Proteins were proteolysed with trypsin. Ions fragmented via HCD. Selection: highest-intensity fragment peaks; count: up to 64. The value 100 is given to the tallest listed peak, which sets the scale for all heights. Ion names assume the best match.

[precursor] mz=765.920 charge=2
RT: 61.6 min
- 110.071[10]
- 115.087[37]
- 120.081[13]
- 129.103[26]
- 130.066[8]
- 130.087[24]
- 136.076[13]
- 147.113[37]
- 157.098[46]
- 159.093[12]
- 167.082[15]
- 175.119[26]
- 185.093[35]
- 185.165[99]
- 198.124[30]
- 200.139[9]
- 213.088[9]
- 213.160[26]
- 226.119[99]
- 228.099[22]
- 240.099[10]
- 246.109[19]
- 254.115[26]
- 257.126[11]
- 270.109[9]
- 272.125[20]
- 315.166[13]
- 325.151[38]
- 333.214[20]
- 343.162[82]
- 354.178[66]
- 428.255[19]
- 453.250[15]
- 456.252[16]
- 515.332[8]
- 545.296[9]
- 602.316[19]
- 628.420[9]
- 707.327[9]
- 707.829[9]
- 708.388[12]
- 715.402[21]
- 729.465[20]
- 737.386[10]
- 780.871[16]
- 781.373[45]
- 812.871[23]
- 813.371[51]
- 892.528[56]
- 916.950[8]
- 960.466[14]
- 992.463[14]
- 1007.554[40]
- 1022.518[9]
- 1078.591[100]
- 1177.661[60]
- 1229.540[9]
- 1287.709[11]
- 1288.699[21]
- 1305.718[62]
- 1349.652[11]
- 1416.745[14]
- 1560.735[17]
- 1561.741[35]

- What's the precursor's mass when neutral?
  In daltons, 1529.825, from (m/z − 1.00728) × 2.

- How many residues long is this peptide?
  The peptide has 13 residues.

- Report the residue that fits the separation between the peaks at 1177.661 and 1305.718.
  Gap 128.057: glutamine (Q), residue mass 128.059.

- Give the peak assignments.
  [(1078.591, "y_9"), (226.119, "b_2"), (354.178, "b_3"), (1305.718, "y_11"), (1177.661, "y_10"), (892.528, "y_7"), (1007.554, "y_8"), (198.124, "a_2"), (175.119, "y_1"), (1288.699, "y_11-NH3"), (729.465, "y_6"), (453.250, "b_4"), (1416.745, "y_12-NH3"), (136.076, "imm. Y"), (708.388, "y_12-H2O²⁺"), (1287.709, "y_11-H2O"), (628.420, "y_5"), (515.332, "y_4")]

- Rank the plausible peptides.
  PQQVADYTLNLLR (confident)

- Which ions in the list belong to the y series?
  y1, y4, y5, y6, y7, y8, y9, y10 and y11.

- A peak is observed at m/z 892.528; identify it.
  The peak at m/z 892.528 comes from y_7, that is, the last 7 residues (YTLNLLR), charge 1+.

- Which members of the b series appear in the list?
  b2, b3 and b4.

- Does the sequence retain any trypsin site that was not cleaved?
  The peptide contains none.